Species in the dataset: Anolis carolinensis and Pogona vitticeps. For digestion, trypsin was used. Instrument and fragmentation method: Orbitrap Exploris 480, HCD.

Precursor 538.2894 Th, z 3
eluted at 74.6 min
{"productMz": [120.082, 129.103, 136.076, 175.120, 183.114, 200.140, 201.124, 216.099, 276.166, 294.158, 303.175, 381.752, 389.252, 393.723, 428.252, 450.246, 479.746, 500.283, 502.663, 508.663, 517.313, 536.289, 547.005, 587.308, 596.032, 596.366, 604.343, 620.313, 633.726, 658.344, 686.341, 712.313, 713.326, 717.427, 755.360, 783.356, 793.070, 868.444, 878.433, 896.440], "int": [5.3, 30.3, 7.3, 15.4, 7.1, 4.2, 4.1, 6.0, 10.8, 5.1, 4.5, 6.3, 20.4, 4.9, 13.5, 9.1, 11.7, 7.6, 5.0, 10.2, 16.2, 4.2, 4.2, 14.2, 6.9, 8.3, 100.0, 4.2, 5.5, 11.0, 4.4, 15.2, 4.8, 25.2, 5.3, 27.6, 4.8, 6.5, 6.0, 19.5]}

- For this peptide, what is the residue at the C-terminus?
  Arginine, i.e. R.

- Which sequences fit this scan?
  [Gln->pyro-Glu]-QVEEKDALISQLTR - 99%

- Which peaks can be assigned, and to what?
  y1 (175.120), a2 (183.114), int IS (201.124), int SQ (216.099), y2 (276.166), y5-NH3++ (294.158), y3 (389.252), int KDAL (428.252), y4-NH3 (500.283), y4 (517.313), y5-NH3 (587.308), y5 (604.343), b6 (712.313), y6 (717.427), a7 (755.360), b7 (783.356), a8 (868.444), b8-H2O (878.433), b8 (896.440)

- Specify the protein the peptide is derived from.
  Myosin-4 (LOC110075082, A0ABM5FM99, Pogona vitticeps), residues 1291 to 1304 (other genes whose proteins hold it: 1).